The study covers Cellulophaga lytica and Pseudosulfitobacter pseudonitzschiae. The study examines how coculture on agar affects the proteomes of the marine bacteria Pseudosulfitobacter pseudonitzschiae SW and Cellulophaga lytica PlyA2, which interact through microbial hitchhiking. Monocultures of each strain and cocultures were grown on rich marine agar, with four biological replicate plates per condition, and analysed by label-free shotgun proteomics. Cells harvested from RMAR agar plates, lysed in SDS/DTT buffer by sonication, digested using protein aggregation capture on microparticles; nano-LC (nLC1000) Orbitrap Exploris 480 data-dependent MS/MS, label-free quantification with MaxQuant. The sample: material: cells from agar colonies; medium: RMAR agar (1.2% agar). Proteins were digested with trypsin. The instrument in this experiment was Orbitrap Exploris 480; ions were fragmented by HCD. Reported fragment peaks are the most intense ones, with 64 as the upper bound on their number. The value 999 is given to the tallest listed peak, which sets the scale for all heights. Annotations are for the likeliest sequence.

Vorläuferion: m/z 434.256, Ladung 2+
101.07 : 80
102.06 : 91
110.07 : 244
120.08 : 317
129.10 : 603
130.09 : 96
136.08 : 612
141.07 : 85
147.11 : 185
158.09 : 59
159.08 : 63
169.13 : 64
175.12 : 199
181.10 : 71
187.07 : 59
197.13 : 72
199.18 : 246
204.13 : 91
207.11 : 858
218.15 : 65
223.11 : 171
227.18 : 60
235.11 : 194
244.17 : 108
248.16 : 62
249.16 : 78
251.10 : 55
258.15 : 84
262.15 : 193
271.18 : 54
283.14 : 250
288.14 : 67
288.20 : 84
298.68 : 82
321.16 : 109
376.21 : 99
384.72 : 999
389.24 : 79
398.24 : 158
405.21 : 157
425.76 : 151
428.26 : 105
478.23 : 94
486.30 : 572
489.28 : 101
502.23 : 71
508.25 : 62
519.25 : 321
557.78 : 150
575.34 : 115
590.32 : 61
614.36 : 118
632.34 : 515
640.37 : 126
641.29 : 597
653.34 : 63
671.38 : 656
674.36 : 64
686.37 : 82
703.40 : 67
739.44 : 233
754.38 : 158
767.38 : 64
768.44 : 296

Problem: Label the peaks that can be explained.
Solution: 175.12 -> y1, 288.20 -> y2, 486.30 -> y4, 614.36 -> y5, 671.38 -> y6, 768.44 -> y7, 384.72 -> y7^2, 197.13 -> b2, 158.09 -> y1-17, 271.18 -> y2-17, 298.68 -> y5-18^2, 376.21 -> y7-17^2, 169.13 -> a2, 283.14 -> PGQ internal, 101.07 -> imm. Q

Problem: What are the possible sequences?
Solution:
  VPGQPTIR	confident, 99%